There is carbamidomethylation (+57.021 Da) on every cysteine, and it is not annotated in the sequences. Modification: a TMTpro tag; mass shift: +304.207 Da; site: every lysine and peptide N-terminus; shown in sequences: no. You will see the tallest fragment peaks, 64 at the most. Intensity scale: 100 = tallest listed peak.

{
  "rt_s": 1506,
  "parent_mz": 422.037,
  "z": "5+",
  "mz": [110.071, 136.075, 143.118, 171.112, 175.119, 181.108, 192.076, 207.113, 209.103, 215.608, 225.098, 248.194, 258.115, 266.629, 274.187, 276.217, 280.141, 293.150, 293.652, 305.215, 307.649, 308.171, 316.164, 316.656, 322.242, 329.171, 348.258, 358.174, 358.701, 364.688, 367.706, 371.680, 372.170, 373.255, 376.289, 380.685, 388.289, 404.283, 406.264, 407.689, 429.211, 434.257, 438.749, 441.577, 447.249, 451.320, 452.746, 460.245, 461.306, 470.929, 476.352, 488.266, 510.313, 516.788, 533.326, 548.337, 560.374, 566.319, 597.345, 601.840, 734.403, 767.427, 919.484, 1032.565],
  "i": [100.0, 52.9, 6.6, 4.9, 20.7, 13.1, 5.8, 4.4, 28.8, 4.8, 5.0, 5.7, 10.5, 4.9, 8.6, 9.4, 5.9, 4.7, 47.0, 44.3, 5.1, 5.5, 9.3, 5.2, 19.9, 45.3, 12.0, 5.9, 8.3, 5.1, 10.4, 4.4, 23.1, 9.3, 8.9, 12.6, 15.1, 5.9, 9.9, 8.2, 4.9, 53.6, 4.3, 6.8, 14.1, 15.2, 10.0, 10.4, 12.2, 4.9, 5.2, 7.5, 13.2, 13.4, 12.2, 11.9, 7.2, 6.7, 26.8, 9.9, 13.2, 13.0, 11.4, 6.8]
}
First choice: EVYAHAVLGQHSHVVR
Confidence: 99%
Matched intensity: 62% | Cleavages seen: 14 of 15 | Protein: Wee1-like protein kinase (WEE1, P30291) | Measured neutral mass: 2105.149 Da
Peak labels: 110.071 H immonium, 434.257 b(1), 136.075 Y immonium, 305.215 cleaved tag, 209.103 internal AH, 597.345 y(5), 175.119 y(1), 447.249 y(12)^3, 516.788 y(9)^2, 734.403 y(6), 510.313 y(4), 181.108 internal AH-CO, 767.427 b(4), 533.326 b(2), 919.484 y(8), 367.706 y(6)^2, 460.245 y(8)^2, 452.746 b(5)^2, 406.264 a(1), 601.840 y(11)^2, 373.255 y(3), 274.187 y(2), 358.701 y(6)-H2O^2, 488.266 b(6)^2, 1032.565 y(9), 566.319 y(10)^2, 143.118 internal AV-CO, 280.141 internal AHA, 308.171 internal HAV, 225.098 internal HS, 171.112 internal AV, 470.929 y(13)^3

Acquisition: Sample: Homo sapiens. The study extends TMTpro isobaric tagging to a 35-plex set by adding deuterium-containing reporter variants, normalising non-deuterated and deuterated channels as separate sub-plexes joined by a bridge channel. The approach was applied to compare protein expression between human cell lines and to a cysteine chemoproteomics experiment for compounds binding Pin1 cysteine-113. Sample conditions: material: cells. The proteins had been digested by trypsin. Fragmentation type: HCD.